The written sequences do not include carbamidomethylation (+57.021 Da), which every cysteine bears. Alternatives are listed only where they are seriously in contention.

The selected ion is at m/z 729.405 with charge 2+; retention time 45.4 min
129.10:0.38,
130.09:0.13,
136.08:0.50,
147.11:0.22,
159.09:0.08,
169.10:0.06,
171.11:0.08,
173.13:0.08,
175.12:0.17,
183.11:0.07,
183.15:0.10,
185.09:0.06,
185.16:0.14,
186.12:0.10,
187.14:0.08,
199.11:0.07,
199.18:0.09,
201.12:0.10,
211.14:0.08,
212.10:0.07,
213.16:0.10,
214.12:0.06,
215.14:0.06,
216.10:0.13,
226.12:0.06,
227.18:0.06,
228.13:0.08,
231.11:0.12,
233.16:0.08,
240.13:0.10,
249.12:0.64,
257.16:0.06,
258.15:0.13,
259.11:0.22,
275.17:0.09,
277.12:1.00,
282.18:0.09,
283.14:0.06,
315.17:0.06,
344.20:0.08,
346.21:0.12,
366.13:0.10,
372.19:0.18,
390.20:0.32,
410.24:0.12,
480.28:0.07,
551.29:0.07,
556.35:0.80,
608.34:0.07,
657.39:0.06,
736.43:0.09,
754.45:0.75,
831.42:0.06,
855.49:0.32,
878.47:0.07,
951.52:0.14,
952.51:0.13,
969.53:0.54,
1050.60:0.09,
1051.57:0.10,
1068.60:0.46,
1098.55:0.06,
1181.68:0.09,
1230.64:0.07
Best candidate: EFIVNTPTPLAQK (99%)
Formula: C67H108N16O20 | Theoretical neutral mass: 1456.7926 Da | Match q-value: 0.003 | Cleavage: one end was not made by the enzyme | Order not fixed by the main ion series: E1-F2, P9-L10
Explained peaks:
* 129.10 = y1-H2O
* 130.09 = y1-NH3
* 147.11 = y1
* 171.11 = int TP-CO
* 183.15 = int PL-CO
* 185.16 = int IV-CO
* 186.12 = int VN-CO
* 199.11 = int TP
* 211.14 = int PL
* 213.16 = int IV
* 214.12 = int VN
* 216.10 = int NT
* 249.12 = a2
* 257.16 = y2-H2O
* 258.15 = y2-NH3
* 259.11 = b2-H2O
* 275.17 = y2
* 277.12 = b2
* 282.18 = int PLA
* 315.17 = int VNT
* 346.21 = y3
* 372.19 = b3-H2O
* 390.20 = b3
* 410.24 = int PLAQ
* 480.28 = int PTPLA
* 556.35 = y5
* 608.34 = int PTPLAQ
* 657.39 = y6
* 736.43 = y7-H2O
* 754.45 = y7
* 855.49 = y8
* 951.52 = y9-H2O
* 952.51 = y9-NH3
* 969.53 = y9
* 1050.60 = y10-H2O
* 1051.57 = y10-NH3
* 1068.60 = y10
* 1181.68 = y11

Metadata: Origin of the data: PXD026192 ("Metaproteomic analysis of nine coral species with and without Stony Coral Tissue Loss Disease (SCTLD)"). Sample conditions: organism: Meandrina meandrites; material: coral nubbin (tissue with skeleton). Digestion enzyme: trypsin. MS instrument: Orbitrap Fusion Lumos.